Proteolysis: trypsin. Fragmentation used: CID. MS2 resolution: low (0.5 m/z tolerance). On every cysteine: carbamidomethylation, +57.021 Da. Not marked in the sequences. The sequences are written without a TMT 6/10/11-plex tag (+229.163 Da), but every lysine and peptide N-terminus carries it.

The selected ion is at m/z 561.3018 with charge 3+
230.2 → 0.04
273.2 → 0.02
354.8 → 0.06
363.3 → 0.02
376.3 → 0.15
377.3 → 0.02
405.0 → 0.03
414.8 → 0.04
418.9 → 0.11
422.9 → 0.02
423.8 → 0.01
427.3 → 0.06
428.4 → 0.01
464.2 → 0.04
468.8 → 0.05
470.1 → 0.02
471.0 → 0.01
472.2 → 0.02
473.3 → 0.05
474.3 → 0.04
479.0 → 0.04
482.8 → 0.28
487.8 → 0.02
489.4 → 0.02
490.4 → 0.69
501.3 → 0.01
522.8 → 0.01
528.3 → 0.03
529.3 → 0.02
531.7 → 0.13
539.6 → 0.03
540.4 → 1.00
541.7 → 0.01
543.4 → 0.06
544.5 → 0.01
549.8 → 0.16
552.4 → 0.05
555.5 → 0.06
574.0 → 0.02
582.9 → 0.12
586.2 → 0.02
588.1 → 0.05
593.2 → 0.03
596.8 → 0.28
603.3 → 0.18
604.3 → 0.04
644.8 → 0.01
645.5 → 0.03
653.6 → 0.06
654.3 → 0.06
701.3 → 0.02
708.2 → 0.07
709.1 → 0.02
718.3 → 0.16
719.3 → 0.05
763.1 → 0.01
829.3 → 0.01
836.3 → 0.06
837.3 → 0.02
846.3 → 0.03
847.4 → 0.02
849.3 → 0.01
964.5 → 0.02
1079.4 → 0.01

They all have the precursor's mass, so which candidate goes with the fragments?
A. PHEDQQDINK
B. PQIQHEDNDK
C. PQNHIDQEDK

(A)

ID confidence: 99%
Fragment ions: b7++ at 540.4, y2 at 490.4, b6++ at 482.8, b8++ at 596.8, y3 at 603.3, y4 at 718.3, y1 at 376.3, b7-NH3++ or b7-H2O++ at 531.7, b5++ at 418.9, b4 at 708.2, b9++ at 653.6, b5 at 836.3, y4 isotope at 719.3, b2 at 464.2, y3 isotope at 604.3, b3 at 593.2, y5 at 846.3, y6++ at 487.8, y4-NH3 at 701.3, y5 isotope at 847.4, y1 isotope at 377.3, b5 isotope at 837.3, b4 isotope at 709.1, b7 at 1079.4